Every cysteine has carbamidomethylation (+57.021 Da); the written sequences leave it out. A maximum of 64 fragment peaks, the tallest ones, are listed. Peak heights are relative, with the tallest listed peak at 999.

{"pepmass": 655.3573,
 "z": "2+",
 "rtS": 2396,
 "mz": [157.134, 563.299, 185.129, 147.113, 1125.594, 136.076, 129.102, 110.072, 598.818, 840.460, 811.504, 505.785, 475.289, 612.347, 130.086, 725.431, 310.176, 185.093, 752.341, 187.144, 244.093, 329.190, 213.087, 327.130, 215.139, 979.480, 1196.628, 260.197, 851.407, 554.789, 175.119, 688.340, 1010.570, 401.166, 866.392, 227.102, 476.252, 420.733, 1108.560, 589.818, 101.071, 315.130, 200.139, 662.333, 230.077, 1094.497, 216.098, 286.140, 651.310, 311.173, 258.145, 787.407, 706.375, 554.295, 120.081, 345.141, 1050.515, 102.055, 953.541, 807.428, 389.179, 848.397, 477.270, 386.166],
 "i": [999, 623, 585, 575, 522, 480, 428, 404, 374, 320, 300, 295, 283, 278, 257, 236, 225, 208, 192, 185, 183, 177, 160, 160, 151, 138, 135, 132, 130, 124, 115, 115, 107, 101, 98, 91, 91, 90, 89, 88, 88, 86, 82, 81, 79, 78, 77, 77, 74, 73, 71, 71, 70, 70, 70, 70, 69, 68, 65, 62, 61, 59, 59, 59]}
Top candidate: LADGLDLHSQIK
Estimated confidence: very strong
Alternative assignments: none close
Modified residues: none
Chemical formula: C57H96N16O19
Calculated mass: 1308.7038 Da
Intensity explained: 65%
Protein: Dps family protein (MXAN_1562, Q1DC09)
Measured neutral mass: 1308.700 Da
Residues the ladder does not order: S9-Q10
Fragment assignments: imm(Q) (101.07); imm(H) (110.07); y1-H2O (129.10); y1-NH3 (130.09); y1 (147.11); a2 (157.13); b2 (185.13); internal SQ (216.10); internal ADG (244.09); y2 (260.20); internal DGL (286.14); internal DGLD (401.17); y7++ (420.73); y4 (475.29); y8++ (477.27); y9++ (505.79); y10-H2O++ (554.30); y10-NH3++ (554.79); y10++ (563.30); y11-H2O++ (589.82); y11++ (598.82); y5 (612.35); y6 (725.43); y7 (840.46); y8 (953.54); y9 (1010.57); b10 (1050.52); y10-NH3 (1108.56); y10 (1125.59); y11 (1196.63)

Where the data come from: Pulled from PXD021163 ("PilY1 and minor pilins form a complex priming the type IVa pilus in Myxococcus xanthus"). Organism: Myxococcus xanthus DK 1622. Sample conditions: strain: DK1622 derivative. Proteins were subjected to digestion with trypsin. Tandem mass spectra were obtained on Q Exactive.